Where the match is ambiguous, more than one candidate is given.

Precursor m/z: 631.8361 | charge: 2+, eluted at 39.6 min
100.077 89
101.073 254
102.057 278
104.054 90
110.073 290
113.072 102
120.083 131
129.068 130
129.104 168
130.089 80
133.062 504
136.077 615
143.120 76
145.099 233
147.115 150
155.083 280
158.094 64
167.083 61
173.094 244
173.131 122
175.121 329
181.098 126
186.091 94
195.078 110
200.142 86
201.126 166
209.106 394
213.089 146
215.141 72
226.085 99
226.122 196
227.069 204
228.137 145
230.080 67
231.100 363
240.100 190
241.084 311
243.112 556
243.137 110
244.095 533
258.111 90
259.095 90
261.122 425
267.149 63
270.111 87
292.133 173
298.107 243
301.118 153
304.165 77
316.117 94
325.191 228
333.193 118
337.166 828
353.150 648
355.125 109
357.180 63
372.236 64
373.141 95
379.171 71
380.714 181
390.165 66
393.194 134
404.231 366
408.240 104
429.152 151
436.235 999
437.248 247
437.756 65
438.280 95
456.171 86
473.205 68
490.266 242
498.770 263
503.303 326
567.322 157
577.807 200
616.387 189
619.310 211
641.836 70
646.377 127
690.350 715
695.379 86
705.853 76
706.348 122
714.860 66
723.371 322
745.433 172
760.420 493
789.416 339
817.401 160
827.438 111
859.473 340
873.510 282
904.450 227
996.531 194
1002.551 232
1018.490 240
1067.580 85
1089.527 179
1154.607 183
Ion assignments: 133.062 [y1 +N], 261.122 [y2 +Q], 390.165 [y3 +E], 827.438 [y7], 209.106 [b2 +AH], 337.166 [b3 +Q], 436.235 [b4 +V], 267.149 [b5 2+ +P], 646.377 [b6 +L], 760.420 [b7 +N], 380.714 [b7 2+], 873.510 [b8 +L], 1002.551 [b9 +E], 243.112 [y2-H2O], 244.095 [y2-NH3], 373.141 [y3-NH3], 408.240 [a4], 325.191 [internal QVP], 357.180 [internal NLE], 438.280 [internal QVPL], 567.322 [internal PLNLE], 695.379 [internal PLNLEQ], 101.073 [immonium Q], 102.057 [immonium E], 110.073 [immonium H]
ID: AHQVPLNLEQN (99%)
Modifications: none
Formula: C54H87N17O18
Cleavages seen: 9 of 10
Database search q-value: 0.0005
Protein: Phosphoketolase family protein (KII88_08430, A0AB35G1H8)
Protein positions: 314-324
Precursor neutral mass: 1261.658 Da
Specificity: one end was not made by the enzyme
Residues whose order the peaks leave open: A1-H2

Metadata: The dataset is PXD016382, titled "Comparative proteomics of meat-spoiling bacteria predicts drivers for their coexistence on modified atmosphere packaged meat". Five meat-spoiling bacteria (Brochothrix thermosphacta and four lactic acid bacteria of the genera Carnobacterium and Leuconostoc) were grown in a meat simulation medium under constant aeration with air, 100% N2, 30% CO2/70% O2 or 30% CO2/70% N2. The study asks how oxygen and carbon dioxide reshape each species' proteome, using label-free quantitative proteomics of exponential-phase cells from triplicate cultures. The sample: material: bacterial cells; medium: meat simulation medium; time: exponential growth phase. Digestion: trypsin. Instrument = Q Exactive HF-X; fragmentation = HCD.